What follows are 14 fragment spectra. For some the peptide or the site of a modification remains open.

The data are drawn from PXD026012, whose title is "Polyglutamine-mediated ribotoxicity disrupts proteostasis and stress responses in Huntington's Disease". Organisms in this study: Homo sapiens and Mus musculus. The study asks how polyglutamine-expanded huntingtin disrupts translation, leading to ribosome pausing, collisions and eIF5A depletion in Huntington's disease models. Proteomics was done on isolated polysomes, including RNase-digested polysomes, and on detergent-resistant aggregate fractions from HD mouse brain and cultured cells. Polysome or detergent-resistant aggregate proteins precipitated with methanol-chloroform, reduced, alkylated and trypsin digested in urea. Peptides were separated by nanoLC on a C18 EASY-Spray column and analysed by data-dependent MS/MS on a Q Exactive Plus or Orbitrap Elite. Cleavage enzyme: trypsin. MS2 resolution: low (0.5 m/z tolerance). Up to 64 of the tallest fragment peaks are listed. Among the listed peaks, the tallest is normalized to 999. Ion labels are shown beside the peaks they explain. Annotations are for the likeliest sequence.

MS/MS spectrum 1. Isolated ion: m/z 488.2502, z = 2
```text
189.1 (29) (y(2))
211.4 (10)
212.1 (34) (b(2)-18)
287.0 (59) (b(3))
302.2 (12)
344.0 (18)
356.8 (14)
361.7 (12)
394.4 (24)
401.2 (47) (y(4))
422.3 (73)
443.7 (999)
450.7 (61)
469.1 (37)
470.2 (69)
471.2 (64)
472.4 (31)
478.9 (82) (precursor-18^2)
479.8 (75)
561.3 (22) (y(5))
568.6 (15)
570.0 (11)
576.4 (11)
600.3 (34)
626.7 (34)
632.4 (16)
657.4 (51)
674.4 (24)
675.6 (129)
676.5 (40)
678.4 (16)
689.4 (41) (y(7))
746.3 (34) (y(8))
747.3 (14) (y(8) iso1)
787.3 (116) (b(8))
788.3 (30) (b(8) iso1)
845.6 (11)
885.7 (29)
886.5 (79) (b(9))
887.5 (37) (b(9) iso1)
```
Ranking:
* (carb)-SVGGAC(cam)VLVA: 0.85
* none of these: 0.15
Precursor mass error: +0.3 ppm
Protein match: Large ribosomal subunit protein uL15 (RPL27A, P46776)

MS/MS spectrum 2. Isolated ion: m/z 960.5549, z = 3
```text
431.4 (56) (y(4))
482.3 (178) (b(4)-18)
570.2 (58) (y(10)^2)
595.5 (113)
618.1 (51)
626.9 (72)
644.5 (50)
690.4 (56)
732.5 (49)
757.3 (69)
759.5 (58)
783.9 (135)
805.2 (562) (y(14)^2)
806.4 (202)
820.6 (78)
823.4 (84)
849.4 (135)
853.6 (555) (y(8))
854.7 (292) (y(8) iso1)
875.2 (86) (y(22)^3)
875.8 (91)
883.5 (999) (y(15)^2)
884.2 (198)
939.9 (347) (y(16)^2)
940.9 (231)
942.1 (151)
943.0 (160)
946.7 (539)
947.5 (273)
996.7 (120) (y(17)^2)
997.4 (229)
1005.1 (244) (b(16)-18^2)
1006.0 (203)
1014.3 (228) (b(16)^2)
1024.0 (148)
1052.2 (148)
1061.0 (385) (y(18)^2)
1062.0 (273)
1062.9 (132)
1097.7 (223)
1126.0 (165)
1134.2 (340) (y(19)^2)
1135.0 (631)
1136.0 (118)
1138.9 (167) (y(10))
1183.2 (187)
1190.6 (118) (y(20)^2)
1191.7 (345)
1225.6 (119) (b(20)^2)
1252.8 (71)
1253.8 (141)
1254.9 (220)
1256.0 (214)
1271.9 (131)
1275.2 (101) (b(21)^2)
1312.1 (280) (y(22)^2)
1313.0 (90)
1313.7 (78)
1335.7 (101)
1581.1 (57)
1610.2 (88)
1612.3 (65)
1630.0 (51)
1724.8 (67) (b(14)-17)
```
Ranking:
* EQLELFQNIRPLFINK(carb)PLIVVANK: 0.85
* none of these: 0.15
Precursor mass error: -0.1 ppm

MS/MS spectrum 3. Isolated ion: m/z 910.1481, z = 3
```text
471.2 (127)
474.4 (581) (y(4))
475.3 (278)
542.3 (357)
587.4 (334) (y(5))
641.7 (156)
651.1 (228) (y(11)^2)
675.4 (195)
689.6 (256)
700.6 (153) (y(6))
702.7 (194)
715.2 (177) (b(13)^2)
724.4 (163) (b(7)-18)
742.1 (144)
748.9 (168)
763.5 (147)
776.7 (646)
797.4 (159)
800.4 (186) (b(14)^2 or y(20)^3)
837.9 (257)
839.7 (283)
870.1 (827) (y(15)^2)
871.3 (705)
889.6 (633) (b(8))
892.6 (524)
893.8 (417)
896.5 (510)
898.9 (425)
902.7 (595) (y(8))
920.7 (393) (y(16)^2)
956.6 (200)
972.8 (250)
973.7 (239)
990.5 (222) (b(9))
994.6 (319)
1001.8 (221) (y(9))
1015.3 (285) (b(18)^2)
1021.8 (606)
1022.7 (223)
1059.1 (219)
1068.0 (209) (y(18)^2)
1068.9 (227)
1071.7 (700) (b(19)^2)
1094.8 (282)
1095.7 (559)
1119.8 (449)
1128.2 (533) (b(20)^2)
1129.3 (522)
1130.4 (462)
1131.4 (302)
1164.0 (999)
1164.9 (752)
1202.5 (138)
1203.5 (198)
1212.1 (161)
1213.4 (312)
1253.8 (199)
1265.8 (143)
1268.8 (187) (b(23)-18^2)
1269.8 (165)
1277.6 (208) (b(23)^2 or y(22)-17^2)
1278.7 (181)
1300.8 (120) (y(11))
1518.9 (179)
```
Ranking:
* TGTAYTFFTPNNIK(carb)QVSDLISVLR: 0.90
Precursor mass error: -0.3 ppm

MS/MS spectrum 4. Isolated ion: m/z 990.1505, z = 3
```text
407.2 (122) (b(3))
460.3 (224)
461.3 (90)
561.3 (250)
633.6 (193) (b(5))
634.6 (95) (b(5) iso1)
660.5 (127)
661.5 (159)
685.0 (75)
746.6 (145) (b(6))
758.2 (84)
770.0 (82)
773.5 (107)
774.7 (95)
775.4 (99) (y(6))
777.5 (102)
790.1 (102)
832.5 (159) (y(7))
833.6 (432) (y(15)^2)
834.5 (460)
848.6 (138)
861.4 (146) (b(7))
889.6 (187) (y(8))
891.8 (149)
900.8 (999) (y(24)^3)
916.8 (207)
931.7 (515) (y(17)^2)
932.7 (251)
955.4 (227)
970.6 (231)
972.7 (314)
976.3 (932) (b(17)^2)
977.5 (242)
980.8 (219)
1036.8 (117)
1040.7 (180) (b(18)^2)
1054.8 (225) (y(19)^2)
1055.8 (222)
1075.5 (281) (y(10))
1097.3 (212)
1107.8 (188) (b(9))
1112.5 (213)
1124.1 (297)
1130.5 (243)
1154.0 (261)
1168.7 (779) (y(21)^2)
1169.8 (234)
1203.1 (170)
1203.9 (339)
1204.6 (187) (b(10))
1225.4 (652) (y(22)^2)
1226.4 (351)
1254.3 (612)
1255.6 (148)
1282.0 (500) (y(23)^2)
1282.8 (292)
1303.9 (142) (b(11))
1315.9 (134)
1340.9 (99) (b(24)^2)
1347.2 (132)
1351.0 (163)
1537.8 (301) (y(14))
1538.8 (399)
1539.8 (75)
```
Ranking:
* (carb)-LLHLLLDDMPVKPYSDGEGGIEDENR: 0.70
* none of these: 0.30

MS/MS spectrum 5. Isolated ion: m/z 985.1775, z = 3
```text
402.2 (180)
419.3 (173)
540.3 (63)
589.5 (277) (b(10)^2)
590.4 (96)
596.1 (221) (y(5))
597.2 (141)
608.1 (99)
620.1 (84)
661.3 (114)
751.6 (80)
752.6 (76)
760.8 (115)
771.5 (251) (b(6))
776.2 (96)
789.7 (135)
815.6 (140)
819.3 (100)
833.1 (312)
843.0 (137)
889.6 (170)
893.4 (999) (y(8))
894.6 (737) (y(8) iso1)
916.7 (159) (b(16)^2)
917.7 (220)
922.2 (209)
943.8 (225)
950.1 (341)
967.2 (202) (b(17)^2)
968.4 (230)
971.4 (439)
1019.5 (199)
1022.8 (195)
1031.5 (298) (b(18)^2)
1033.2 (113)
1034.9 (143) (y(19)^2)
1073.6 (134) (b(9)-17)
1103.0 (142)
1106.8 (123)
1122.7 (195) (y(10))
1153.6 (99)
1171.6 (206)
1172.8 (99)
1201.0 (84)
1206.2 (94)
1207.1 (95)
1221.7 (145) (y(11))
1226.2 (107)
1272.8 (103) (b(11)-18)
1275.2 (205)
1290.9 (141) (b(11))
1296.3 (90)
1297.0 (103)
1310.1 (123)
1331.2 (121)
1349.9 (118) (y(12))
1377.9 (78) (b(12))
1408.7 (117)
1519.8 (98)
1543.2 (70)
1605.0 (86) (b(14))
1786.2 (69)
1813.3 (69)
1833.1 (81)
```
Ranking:
* (carb)-EMLKLLDFGSLSNLQVTQPTVGMNFK: 0.30
* EMLK(carb)LLDFGSLSNLQVTQPTVGMNFK: 0.05
* none of these: 0.65
The doubt is over which residue is modified.

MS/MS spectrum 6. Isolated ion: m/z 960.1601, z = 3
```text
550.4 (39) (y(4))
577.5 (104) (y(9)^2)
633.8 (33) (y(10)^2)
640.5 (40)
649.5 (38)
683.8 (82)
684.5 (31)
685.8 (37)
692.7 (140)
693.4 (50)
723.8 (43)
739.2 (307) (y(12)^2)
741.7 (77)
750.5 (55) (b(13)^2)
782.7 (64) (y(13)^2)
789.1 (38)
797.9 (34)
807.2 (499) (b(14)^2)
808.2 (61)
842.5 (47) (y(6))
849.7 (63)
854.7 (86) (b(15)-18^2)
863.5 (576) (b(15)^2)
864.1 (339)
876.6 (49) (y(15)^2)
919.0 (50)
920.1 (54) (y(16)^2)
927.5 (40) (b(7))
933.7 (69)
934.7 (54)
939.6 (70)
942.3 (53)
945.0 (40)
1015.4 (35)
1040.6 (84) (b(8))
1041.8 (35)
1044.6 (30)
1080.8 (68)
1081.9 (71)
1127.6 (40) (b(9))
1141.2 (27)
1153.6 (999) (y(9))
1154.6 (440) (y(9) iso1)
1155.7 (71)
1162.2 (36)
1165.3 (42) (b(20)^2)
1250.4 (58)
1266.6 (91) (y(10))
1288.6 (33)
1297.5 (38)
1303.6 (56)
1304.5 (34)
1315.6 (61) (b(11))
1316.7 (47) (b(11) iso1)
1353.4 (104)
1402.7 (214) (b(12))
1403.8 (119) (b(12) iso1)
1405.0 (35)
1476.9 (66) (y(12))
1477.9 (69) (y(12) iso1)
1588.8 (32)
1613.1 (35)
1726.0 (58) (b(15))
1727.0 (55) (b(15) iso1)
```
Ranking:
* (cam)-VIFHPEFLSSTSPLLPVDYEEFVR: 0.25
* VIFH(cam)PEFLSSTSPLLPVDYEEFVR: 0.10
* none of these: 0.65
The doubt is over which residue is modified.

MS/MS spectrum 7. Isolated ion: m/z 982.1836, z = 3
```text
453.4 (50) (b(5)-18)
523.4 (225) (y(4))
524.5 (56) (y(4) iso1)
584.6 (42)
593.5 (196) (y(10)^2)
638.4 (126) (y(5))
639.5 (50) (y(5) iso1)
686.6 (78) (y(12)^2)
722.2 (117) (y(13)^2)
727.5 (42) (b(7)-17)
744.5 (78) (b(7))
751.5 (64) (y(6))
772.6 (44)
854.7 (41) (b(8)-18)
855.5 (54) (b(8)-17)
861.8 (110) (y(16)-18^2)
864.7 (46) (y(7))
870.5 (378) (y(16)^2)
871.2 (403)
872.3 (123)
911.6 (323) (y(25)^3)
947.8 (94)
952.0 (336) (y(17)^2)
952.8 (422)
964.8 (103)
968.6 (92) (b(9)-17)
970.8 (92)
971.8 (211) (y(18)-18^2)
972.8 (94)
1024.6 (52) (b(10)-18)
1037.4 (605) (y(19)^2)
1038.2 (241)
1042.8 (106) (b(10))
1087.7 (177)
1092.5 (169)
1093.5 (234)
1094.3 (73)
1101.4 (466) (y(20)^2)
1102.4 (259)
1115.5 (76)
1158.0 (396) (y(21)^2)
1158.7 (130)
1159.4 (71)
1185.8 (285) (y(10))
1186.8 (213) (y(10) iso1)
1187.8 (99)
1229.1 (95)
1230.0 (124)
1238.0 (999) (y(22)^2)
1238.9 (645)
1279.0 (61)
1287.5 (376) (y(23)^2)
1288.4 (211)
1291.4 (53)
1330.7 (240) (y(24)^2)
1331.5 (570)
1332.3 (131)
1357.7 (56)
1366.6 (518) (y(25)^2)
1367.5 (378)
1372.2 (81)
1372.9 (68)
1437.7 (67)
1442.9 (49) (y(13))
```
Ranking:
* NVASVC(cam)LQIGYPTVASVPHSIIN(deam)GYKR: 0.90
Precursor mass error: +0.4 ppm

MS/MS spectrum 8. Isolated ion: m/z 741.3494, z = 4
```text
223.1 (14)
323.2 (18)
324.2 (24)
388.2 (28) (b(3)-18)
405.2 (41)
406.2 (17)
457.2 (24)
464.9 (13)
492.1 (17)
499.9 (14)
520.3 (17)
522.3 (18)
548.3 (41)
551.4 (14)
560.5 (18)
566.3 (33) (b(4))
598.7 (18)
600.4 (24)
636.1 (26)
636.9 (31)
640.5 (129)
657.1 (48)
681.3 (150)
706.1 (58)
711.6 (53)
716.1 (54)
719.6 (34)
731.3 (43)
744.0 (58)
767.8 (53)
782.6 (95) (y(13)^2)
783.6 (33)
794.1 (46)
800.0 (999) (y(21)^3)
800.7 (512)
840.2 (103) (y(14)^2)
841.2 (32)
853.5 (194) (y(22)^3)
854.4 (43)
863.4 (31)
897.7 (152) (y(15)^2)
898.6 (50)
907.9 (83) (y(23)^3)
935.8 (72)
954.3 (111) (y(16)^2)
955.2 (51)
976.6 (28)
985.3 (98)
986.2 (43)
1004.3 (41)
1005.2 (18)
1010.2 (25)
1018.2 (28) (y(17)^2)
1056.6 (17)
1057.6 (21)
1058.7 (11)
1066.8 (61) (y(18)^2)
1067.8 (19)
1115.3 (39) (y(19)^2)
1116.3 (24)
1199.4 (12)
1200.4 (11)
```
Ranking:
* EIYC(cam)PAPPQIDN(deam)GIIQGERDHYGYR: 0.95
Precursor mass error: -1.0 ppm
Protein match: Complement decay-accelerating factor (CD55, P08174)

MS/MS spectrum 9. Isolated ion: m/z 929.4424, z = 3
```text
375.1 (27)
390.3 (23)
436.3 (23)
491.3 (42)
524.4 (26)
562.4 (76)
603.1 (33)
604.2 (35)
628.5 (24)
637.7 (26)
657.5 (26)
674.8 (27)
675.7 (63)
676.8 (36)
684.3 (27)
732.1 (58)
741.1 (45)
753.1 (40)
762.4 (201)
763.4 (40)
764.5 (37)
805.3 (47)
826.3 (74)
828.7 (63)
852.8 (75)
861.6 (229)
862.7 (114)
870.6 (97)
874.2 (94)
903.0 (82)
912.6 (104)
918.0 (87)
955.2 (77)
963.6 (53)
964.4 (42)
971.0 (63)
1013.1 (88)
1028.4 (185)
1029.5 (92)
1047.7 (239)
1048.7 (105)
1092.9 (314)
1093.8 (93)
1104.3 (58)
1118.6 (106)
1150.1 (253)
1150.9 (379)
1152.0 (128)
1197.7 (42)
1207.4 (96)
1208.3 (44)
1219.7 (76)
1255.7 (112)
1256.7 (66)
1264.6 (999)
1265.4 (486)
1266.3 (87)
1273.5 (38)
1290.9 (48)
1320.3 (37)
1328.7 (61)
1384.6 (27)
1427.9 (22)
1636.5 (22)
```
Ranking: none found

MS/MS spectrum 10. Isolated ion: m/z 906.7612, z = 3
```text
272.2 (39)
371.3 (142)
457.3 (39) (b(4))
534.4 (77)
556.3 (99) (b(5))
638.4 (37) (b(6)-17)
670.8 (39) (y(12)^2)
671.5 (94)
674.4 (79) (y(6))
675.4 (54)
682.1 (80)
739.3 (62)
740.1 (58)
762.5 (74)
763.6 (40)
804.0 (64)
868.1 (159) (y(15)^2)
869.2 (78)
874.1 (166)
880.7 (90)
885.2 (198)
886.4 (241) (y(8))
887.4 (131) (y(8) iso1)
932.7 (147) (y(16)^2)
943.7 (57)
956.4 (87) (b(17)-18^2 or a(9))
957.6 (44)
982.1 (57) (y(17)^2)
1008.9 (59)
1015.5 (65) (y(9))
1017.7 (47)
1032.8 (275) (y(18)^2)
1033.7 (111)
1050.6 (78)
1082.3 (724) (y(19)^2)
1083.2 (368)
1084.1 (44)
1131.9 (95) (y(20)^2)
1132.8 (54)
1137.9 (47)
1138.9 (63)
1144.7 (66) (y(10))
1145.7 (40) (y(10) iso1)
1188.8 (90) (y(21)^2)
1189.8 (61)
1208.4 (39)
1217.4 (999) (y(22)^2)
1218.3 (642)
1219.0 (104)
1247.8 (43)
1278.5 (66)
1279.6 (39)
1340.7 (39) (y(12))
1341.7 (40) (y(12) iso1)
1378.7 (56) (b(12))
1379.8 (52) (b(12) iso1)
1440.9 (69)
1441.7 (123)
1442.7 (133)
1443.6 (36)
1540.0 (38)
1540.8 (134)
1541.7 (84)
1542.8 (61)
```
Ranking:
* VWGNVVTVEWADPVEEPDPEVMAK + a sodium ion in place of a proton (+21.982 Da) (site open): 0.90

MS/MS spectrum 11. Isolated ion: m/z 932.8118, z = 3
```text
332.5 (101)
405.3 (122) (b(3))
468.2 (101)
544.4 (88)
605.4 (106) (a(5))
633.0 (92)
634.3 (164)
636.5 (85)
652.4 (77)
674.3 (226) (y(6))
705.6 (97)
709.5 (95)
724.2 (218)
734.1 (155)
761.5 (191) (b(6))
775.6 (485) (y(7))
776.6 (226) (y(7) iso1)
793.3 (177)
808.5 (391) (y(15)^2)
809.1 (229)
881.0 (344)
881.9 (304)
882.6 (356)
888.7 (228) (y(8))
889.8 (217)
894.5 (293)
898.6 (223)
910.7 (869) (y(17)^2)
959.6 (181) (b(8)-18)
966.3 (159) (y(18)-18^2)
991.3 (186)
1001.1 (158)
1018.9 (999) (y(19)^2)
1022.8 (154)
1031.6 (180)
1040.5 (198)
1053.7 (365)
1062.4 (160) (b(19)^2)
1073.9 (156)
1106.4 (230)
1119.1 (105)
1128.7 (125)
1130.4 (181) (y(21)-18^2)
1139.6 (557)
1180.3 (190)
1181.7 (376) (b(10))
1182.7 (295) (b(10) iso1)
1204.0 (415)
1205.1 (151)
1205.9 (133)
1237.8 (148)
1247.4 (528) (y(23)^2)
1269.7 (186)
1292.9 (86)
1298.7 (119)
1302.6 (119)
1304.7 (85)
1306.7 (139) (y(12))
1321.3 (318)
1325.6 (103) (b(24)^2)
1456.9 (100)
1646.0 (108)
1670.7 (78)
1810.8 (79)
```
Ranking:
* (carb)-IFTDLQSEGFPVIETSTLTEEGVIK: 0.35
* none of these: 0.65

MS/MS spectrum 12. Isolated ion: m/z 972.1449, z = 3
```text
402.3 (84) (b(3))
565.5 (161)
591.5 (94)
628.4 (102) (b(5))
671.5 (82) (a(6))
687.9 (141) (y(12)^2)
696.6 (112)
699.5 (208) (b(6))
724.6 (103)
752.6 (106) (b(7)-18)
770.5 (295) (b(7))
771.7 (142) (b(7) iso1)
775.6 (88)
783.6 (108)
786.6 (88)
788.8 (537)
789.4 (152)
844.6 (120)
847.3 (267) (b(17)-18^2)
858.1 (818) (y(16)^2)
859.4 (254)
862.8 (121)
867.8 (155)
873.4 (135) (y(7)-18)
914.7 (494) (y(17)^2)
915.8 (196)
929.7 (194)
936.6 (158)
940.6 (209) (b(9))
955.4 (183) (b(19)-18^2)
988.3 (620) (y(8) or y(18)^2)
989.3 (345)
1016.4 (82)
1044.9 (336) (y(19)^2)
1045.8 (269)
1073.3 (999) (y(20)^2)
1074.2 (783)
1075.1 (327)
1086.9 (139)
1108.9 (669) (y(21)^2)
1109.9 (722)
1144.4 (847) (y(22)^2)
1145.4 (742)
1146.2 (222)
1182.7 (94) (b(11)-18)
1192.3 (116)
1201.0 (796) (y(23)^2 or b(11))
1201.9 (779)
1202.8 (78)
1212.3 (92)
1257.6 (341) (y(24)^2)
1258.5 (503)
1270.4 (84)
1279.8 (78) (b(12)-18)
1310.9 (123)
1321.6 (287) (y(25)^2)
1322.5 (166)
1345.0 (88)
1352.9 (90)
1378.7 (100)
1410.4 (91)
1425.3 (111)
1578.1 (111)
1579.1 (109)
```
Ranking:
* C(cam)LQILAAGLFLPGSVGITDPC(cam)ESGNFR, carrying a sodium ion in place of a proton (+21.982 Da) at an undetermined site: 0.40
* none of these: 0.60

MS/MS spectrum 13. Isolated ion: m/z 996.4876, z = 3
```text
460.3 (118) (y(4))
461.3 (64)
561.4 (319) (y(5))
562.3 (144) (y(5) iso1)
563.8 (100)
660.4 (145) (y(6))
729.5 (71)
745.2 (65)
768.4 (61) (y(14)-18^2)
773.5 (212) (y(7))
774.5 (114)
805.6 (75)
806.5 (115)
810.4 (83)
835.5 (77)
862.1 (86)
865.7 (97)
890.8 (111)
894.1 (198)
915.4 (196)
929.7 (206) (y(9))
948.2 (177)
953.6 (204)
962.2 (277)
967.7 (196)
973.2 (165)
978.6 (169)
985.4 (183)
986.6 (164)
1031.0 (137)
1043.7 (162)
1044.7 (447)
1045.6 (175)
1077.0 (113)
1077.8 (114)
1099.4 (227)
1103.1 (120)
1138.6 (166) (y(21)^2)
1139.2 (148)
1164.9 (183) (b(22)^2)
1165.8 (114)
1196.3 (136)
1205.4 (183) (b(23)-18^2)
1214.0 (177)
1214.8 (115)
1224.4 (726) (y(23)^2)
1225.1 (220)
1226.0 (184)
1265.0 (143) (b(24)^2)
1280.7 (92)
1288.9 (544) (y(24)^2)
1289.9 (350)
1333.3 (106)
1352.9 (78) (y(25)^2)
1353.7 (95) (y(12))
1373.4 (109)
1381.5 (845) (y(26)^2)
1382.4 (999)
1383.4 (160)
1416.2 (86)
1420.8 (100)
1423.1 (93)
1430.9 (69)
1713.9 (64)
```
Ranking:
* ILGQEGDASYLASEISTWDGVIVTPSEK with a sodium ion in place of a proton (+21.982 Da) (unlocalised): 0.40
* none of these: 0.60

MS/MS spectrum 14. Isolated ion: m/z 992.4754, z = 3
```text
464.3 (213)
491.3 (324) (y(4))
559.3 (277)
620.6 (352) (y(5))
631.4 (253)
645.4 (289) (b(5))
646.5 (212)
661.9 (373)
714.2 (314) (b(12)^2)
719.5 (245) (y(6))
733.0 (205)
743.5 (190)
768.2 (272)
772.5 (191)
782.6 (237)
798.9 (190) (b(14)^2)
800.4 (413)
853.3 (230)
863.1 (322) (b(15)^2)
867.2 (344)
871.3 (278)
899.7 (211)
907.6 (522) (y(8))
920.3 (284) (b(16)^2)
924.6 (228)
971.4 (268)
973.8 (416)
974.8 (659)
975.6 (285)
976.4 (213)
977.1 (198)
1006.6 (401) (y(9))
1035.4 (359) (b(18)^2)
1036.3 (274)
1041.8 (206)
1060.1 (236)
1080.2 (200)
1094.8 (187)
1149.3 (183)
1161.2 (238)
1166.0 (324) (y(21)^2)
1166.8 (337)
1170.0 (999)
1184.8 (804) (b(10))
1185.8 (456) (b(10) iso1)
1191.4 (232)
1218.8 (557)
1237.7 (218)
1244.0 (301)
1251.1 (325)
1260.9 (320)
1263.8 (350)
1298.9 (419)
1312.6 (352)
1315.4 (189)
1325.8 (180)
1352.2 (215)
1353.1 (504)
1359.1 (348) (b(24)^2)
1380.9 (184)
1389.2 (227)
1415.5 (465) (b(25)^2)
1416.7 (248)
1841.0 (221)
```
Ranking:
* (carb)-HSTIYPSPEELEAVQNMVSTVEC(cam)ALK: 0.80
* none of these: 0.20